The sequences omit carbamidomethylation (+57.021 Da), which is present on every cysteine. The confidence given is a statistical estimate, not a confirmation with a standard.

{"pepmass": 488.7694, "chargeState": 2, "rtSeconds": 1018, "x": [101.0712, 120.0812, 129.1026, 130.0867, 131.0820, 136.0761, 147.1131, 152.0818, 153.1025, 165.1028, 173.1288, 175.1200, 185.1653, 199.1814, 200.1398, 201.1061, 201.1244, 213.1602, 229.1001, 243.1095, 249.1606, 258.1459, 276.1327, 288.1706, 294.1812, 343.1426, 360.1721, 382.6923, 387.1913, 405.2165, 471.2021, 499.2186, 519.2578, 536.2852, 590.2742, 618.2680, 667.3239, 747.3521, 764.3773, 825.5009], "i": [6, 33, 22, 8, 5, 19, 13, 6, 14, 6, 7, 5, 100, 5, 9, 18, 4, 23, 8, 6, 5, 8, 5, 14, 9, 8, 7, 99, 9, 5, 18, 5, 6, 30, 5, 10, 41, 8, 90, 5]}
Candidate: VLPMNQFK (secure, 99%)
Modified residues: none
Elemental formula: C45H73N11O11S
Error: +3.1 ppm
Explained intensity: 81%
Bond coverage: 5 of 7
Protein's organism: Plasmodium falciparum
Precursor neutral mass: 975.524 Da
Order taken from the database: V1-L2, N5-Q6
Annotated peaks: {"101.07": "Imm-Q", "120.08": "Imm-F", "129.10": "y_1-H2O", "130.09": "y_1-NH3", "147.11": "y_1", "185.17": "a_2", "201.11": "internal-PM-CO", "213.16": "b_2", "229.10": "internal-PM", "243.11": "internal-NQ", "276.13": "internal-QF", "294.18": "y_2", "343.14": "internal-PMN", "382.69": "y_6 2+", "405.22": "y_3-NH3", "471.20": "internal-PMNQ", "519.26": "y_4-NH3", "536.29": "y_4", "618.27": "internal-PMNQF", "667.32": "y_5", "747.35": "y_6-NH3", "764.38": "y_6"}

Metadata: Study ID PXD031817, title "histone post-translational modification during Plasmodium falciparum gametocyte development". The biological source of the sample is Plasmodium falciparum 3D7. Cleavage enzyme: trypsin. Spectra were acquired on Q Exactive Plus.